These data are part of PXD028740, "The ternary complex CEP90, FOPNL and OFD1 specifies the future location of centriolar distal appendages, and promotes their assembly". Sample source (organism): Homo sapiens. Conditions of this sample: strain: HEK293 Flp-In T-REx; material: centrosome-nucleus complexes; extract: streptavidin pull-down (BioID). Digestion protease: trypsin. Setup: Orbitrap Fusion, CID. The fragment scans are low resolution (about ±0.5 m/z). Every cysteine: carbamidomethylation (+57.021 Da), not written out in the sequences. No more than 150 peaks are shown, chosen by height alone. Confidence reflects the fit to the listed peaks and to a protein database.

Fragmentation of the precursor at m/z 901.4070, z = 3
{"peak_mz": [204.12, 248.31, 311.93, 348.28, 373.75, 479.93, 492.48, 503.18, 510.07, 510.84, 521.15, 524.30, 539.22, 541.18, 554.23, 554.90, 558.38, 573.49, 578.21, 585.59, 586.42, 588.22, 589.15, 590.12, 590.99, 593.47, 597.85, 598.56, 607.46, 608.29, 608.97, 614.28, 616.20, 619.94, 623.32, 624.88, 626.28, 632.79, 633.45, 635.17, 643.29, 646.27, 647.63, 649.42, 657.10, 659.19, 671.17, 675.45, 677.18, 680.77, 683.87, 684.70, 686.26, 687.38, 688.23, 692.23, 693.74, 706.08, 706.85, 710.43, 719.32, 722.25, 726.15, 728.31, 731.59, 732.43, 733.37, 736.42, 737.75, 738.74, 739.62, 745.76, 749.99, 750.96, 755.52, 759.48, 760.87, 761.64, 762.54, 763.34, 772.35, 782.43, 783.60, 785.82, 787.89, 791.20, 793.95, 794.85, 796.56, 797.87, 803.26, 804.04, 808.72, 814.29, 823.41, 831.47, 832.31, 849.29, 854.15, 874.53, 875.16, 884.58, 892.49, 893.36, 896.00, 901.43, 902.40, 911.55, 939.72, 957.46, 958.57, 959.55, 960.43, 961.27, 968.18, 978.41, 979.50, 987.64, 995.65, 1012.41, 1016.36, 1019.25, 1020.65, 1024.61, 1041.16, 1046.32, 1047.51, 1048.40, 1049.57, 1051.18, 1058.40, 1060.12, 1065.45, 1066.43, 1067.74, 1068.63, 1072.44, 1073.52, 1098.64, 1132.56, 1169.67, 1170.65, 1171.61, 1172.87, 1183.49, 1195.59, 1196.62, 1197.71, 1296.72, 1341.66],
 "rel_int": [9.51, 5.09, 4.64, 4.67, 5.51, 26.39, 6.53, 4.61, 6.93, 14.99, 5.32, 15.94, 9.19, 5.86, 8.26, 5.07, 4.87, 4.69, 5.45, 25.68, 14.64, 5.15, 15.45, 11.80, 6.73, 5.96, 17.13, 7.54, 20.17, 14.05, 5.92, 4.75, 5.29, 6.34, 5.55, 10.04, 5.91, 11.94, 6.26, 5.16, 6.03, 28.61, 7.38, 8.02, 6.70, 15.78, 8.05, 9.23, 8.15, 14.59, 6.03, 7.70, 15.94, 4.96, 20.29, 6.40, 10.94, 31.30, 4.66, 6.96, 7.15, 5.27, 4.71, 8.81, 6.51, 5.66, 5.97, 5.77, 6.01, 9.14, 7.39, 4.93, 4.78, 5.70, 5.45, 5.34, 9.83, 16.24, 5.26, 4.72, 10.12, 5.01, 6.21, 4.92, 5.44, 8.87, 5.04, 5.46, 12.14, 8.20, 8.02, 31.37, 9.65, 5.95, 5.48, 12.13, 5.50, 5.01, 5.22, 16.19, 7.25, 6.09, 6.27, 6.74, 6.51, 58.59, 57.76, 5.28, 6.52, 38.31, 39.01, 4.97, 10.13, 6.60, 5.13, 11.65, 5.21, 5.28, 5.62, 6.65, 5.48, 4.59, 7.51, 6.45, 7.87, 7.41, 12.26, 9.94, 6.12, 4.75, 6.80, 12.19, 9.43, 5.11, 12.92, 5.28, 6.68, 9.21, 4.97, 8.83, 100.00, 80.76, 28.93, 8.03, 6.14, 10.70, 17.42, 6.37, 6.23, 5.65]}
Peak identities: [(585.59, "y11++"), (646.27, "y6"), (649.42, "b5"), (659.19, "y12++"), (736.42, "b6"), (761.64, "y7"), (762.54, "y7 isotope"), (849.29, "b7"), (957.46, "y9"), (960.43, "b8-H2O"), (961.27, "b8-H2O isotope"), (978.41, "b8"), (979.50, "b8 isotope"), (1047.51, "b9-H2O"), (1048.40, "b9-H2O isotope"), (1065.45, "b9"), (1066.43, "b9 isotope"), (1169.67, "y11"), (1170.65, "y11 isotope")]
Candidate: QFDEESLESFSSM(ox)PDPVDPTTVTK [90%]
Formula: C116H176N26O46S | Precursor mass error: +1.4 ppm | Bond coverage: 10 of 23 | Protein: Pericentriolar material 1 protein (PCM1, Q15154) | Protein's organism: Homo sapiens | Neutral mass: 2701.199 Da